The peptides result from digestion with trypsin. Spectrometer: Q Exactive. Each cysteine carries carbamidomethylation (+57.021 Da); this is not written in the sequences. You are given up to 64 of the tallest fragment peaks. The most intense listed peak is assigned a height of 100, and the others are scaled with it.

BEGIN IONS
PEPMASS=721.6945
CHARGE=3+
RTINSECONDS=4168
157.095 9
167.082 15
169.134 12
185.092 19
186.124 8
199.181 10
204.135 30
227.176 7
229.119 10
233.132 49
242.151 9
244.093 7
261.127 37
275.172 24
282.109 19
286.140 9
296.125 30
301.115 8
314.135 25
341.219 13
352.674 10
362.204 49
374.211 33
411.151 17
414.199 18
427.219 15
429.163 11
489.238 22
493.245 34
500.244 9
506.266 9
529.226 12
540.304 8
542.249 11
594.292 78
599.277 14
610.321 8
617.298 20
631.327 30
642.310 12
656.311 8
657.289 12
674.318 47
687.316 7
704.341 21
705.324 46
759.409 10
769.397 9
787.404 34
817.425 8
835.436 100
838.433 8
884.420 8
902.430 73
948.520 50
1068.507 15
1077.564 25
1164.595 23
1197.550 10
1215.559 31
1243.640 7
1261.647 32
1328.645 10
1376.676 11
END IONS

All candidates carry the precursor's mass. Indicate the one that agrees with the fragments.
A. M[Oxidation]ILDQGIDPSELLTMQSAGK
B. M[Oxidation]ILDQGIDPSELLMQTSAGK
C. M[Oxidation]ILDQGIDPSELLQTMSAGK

Result: C, M[Oxidation]ILDQGIDPSELLQTMSAGK.

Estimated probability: 99%
Annotation: {"204.135": "y2+", "275.172": "y3+", "362.204": "y4+", "493.245": "y5+", "594.292": "y6+", "835.436": "y8+", "948.520": "y9+", "1077.564": "y10+", "1164.595": "y11+", "1261.647": "y12+", "631.327": "y12++", "1376.676": "y13+", "261.127": "b2+", "374.211": "b3+", "489.238": "b4+", "617.298": "b5+", "674.318": "b6+", "787.404": "b7+", "902.430": "b8+", "1215.559": "b11+", "1328.645": "b12+", "186.124": "y2-H2O+", "704.341": "y7-H2O+", "705.324": "y7-NH3+", "352.674": "y7-H2O++", "817.425": "y8-H2O+", "1243.640": "y12-H2O+", "610.321": "b6-CH4SO+", "656.311": "b6-H2O+", "657.289": "b6-NH3+", "769.397": "b7-H2O+", "838.433": "b8-CH4SO+", "884.420": "b8-H2O+", "1068.507": "b10-H2O+", "1197.550": "b11-H2O+", "233.132": "a2+", "759.409": "a7+", "157.095": "int(PS-CO)", "167.082": "int(PS-H2O)", "185.092": "int(PS)", "199.181": "int(IL-CO)", "227.176": "int(IL)", "229.119": "int(LD)", "242.151": "int(LQ)", "244.093": "int(DQ)", "286.140": "int(GID)", "296.125": "int(PSE-H2O)", "301.115": "int(DQG)", "314.135": "int(PSE)", "414.199": "int(LDQG)", "427.219": "int(PSEL)", "429.163": "int(DPSE)", "540.304": "int(PSELL)"}